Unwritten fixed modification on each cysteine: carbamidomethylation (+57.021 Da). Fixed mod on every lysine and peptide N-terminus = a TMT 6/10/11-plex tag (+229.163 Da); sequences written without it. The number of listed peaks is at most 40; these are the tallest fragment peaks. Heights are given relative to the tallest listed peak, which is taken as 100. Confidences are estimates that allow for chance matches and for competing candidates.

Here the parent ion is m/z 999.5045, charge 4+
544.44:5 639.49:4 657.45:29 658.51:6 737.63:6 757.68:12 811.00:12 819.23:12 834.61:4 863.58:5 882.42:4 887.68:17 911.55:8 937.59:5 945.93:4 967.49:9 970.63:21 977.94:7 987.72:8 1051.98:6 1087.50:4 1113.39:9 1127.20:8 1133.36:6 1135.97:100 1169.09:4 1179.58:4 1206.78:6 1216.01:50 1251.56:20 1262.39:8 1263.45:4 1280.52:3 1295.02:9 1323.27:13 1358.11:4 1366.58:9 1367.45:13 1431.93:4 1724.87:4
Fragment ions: 1135.97 (y_18++) | 1216.01 (y_19++) | 657.45 (b_4) | 970.63 (b_7) | 1251.56 (y_20++) | 1323.27 (y_22++) | 1367.45 (y_23++) | 757.68 (y_18+++) | 811.00 (y_19+++) | 819.23 (y_12++) | 1295.02 (y_21++) | 1127.20 (y_18-H2O++) | 1262.39 (b_9) | 658.51 (b_4 isotope) | 1051.98 (y_16++) | 1133.36 (b_8) | 544.44 (b_3) | 937.59 (y_14++) | 1724.87 (b_14) | 1263.45 (b_9 isotope) | 1431.93 (y_24++) | 1358.11 (y_23-H2O++) | 1179.58 (b_20++) | 1087.50 (y_17++)
Sequences that fit: {"LNSLPSEYESGSACPAQTVHYRPINLSSSEN[+0.9840]K": 0.50, "LNSLPSEYESGSACPAQTVHYRPIN[+0.9840]LSSSENK": 0.35, "something else": 0.15}
Protein: Pleckstrin homology domain-containing family A member 5 (PLEKHA5, Q9HAU0)

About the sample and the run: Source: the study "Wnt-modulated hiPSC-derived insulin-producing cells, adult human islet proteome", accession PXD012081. Taxon: Homo sapiens. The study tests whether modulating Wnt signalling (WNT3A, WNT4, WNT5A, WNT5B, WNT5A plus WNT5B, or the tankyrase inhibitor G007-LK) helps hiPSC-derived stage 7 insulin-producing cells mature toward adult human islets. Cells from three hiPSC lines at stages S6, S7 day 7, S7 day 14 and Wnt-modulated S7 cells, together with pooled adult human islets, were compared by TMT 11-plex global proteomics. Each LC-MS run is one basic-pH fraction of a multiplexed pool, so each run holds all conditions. The sample: run type: fraction series; material: hiPSC-derived pancreatic endocrine cells and adult pancreatic islets (mixed in TMT pool); extract: basic pH reversed-phase peptide fraction. Cleaved with trypsin. MS2 spectra: CID, acquired on Orbitrap Fusion. Expect fragment mass errors of up to 0.5 m/z.